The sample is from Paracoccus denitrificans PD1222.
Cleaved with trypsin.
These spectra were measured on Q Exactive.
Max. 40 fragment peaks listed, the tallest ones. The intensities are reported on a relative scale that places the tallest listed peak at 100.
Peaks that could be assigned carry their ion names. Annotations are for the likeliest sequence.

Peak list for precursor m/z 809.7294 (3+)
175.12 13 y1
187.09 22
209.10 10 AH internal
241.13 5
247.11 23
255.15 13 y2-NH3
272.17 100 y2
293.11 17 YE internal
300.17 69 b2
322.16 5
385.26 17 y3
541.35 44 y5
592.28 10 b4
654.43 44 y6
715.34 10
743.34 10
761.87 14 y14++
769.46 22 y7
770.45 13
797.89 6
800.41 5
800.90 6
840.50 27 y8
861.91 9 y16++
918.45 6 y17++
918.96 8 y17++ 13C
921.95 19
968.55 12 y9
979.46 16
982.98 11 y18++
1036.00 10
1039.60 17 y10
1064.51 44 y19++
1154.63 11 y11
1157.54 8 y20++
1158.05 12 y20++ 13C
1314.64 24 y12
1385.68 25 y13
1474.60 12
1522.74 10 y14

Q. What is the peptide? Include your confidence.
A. IWYEIEAHAC[+57.0215]DAQADLGVIPR [firm]

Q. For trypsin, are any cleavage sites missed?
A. Missed cleavages: none.

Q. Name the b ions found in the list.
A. b2 and b4.

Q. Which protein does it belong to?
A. Adenylosuccinate lyase (Pden_4463, A1BAI3), residues 22 to 42.